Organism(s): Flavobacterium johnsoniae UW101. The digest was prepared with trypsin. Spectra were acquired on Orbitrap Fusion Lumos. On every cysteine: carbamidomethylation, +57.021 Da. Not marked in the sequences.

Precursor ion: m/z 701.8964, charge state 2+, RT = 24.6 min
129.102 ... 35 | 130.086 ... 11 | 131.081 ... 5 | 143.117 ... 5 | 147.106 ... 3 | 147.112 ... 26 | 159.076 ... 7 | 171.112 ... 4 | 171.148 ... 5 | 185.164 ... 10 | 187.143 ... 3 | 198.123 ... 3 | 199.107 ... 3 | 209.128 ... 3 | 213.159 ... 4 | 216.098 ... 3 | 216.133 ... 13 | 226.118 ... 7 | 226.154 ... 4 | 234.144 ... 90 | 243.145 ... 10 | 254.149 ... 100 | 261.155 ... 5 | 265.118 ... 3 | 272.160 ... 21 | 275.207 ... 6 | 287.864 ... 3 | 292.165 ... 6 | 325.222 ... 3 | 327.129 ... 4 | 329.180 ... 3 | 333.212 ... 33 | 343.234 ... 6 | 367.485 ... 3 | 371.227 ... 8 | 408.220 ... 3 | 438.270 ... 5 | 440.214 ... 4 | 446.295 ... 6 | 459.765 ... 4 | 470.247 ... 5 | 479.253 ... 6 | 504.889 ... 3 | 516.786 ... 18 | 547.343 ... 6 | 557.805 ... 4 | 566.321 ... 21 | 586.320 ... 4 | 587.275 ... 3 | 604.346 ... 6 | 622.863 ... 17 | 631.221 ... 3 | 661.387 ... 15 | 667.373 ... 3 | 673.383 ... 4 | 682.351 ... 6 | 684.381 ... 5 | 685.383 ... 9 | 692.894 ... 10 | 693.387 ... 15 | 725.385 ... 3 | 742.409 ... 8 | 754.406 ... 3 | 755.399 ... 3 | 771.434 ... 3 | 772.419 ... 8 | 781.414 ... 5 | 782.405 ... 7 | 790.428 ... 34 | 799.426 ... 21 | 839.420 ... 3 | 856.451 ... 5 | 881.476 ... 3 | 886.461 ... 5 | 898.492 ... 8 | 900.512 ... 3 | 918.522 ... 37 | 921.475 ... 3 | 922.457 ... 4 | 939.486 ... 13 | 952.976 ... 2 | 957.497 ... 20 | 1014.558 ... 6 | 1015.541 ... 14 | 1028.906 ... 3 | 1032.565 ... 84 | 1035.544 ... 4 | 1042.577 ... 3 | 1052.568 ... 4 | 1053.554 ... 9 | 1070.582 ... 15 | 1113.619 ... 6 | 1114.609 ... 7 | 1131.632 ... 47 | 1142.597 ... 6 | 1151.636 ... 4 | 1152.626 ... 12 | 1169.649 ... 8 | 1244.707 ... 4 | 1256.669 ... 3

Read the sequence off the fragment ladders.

The neutral mass is 1401.778 Da for the 2+ precursor at m/z 701.8964.

y series, reading in from the C-terminus, initial value water plus a proton (19.018):
y1 147.112: +128.094 = K
y2 234.144: +87.032 = S
y3 333.212: +99.068 = V
y4 446.295: +113.083 = L/I
y5 547.343: +101.048 = T
y6 661.387: +114.044 = N
y7 790.428: +129.041 = E
y8 918.522: +128.094 = K
y9 1032.565: +114.043 = N
y10 1131.632: +99.067 = V
y11 1244.707: +113.075 = L/I
From: last y ion; to: whole peptide (MH+); difference: 158.08 = a gap (could be A + S, or G + T, in either order)

The b series goes from the N-terminus, and its starting value is a proton (1.007):
b2 159.076: +158.069 = a gap (could be A + S, or G + T, in either order)
b3 272.160: +113.084 = L/I
b4 371.227: +99.067 = V
b 742.409: +371.182 = a gap (residues unknown)
b 856.451: +114.042 = N
b 957.497: +101.046 = T
b 1070.582: +113.085 = L/I
b 1169.649: +99.067 = V
b 1256.669: +87.020 = S
Beyond the last b ion, up to the whole peptide (MH+, less water): 128.11 = K

Together the steps give [158.069 Da]LVNKENTLVSK, with each open stretch written as its mass. L stands for leucine or isoleucine, which have the same mass.

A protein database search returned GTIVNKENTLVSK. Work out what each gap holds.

158.069 = GT (calculated 158.069)
Total: 1401.783 Da calculated, 1401.778 Da from the precursor.

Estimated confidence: secure
Marked peaks: y1-H2O 129.102, y1-NH3 130.086, a2 131.081, y1 147.112, b2 159.076, int. IV-CO 185.164, int. IV 213.159, int. NT 216.098, y2-H2O 216.133, y2 234.144, int. NK 243.145, b3-H2O 254.149, b3 272.160, int. NTL 329.180, y3 333.212, a4 343.234, b4 371.227, y4 446.295, y8^2+ 459.765, b9-H2O^2+ 470.247, b9^2+ 479.253, y9^2+ 516.786, y5 547.343, y10-NH3^2+ 557.805, y10^2+ 566.321, y11^2+ 622.863, y6 661.387, y12^2+ 673.383, p-H2O^2+ 692.894, p-NH3^2+ 693.387, b7-NH3 725.385, b7 742.409, y7-H2O 772.419, y7 790.428, b8-NH3 839.420, b8 856.451, y8-H2O 900.512, y8 918.522, b9-H2O 939.486, b9 957.497, y9-H2O 1014.558, y9-NH3 1015.541, y9 1032.565, b10-H2O 1052.568, b10-NH3 1053.554, b10 1070.582, y10-H2O 1113.619, y10-NH3 1114.609, y10 1131.632, b11-H2O 1151.636, b11-NH3 1152.626, b11 1169.649, y11 1244.707, b12 1256.669